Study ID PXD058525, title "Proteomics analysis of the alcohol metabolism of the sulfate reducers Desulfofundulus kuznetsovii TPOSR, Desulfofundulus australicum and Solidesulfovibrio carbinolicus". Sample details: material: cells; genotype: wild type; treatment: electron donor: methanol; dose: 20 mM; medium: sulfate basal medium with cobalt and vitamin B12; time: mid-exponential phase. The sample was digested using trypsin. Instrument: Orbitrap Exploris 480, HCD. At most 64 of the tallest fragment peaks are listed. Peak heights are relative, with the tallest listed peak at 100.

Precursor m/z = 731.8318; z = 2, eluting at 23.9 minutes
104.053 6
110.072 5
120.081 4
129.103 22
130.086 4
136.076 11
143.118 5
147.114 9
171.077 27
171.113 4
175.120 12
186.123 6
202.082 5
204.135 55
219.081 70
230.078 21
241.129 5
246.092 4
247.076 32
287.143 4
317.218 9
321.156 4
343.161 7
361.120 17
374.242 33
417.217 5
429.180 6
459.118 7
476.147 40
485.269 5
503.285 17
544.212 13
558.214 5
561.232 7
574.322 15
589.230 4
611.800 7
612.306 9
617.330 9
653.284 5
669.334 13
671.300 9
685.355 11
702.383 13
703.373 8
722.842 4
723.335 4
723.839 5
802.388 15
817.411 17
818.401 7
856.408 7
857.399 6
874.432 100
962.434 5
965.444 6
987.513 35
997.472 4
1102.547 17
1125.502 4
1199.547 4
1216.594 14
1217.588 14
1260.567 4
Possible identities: {"DMNDLGDQAEGIGK": "99%"}
PTMs: none
Formula: C58H95N17O25S
Calculated monoisotopic mass: 1461.6406 Da
Precursor mass error: +5.8 ppm
Intensity explained: 73%
Protein match: Methyl-accepting chemotaxis protein (C3Y92_11605, A0A4P6HL20)
Position in protein: 487-500
Measured neutral mass: 1461.649 Da
Peak identities: 104.053 (imm(M)) | 129.103 (y(1)-H2O) | 130.086 (y(1)-NH3) | 143.118 (int. LG-CO) | 147.114 (y(1)) | 171.113 (int. LG) | 186.123 (y(2)-H2O) | 202.082 (int. ND-CO) | 204.135 (y(2)) | 219.081 (a(2)) | 230.078 (int. ND) | 246.092 (int. MN) | 247.076 (b(2)) | 317.218 (y(3)) | 343.161 (int. NDL) | 361.120 (b(3)) | 374.242 (y(4)) | 459.118 (b(4)-NH3) | 476.147 (b(4)) | 485.269 (y(5)-H2O) | 503.285 (y(5)) | 574.322 (y(6)) | 589.230 (b(5)) | 685.355 (y(7)-NH3) | 702.383 (y(7)) | 817.411 (y(8)) | 857.399 (y(9)-NH3) | 874.432 (y(9)) | 987.513 (y(10)) | 1102.547 (y(11)) | 1216.594 (y(12)) | 1217.588 (y(12) iso1)